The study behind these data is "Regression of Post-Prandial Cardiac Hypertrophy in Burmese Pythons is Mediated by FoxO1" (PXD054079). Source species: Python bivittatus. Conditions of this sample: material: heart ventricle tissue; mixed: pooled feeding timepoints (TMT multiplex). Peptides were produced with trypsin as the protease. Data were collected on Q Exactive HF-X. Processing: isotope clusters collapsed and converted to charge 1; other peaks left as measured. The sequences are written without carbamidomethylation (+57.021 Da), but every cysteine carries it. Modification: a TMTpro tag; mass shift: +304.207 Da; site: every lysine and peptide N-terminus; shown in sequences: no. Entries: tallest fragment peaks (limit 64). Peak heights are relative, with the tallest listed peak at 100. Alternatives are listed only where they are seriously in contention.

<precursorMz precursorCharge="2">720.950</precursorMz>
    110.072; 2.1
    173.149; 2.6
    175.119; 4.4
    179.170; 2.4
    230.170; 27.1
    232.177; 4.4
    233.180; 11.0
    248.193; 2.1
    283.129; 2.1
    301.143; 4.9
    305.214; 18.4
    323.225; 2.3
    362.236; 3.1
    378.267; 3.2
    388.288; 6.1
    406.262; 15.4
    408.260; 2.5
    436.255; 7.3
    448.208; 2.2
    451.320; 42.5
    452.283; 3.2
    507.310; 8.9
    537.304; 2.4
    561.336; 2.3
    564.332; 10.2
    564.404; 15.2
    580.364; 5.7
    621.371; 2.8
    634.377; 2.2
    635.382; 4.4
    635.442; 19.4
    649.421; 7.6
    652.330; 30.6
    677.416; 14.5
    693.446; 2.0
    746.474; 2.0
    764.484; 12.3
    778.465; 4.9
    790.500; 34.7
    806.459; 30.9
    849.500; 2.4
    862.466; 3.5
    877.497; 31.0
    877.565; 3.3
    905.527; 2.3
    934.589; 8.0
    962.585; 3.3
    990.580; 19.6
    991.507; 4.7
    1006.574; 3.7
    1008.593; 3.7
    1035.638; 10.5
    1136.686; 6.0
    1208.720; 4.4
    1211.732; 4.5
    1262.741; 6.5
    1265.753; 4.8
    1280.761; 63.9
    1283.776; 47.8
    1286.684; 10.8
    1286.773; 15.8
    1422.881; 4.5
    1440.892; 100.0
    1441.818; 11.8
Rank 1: TTGLEALK [confident, 99%]
Elemental formula: C52[13C]14H115N11[15N]4O19
Calculated monoisotopic mass: 1439.8845 Da
Bond coverage: 7 of 7
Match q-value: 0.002
Source protein: T-complex protein 1 subunit epsilon (CCT5, A0A9F2N5K7)
Residues: 28-35
Protein's organism: Python bivittatus
Labelled peaks: 305.214 -> intact tag | 378.267 -> a1 | 406.262 -> b1 | 451.320 -> y1 | 507.310 -> b2 | 564.332 -> b3 | 564.404 -> y2 | 635.442 -> y3 | 649.421 -> a4 | 677.416 -> b4 | 746.474 -> y4-H2O | 764.484 -> y4 | 778.465 -> a5 | 806.459 -> b5 | 849.500 -> a6 | 877.497 -> b6 | 877.565 -> y5 | 934.589 -> y6 | 962.585 -> a7 | 990.580 -> b7 | 1035.638 -> y7 | 1440.892 -> prec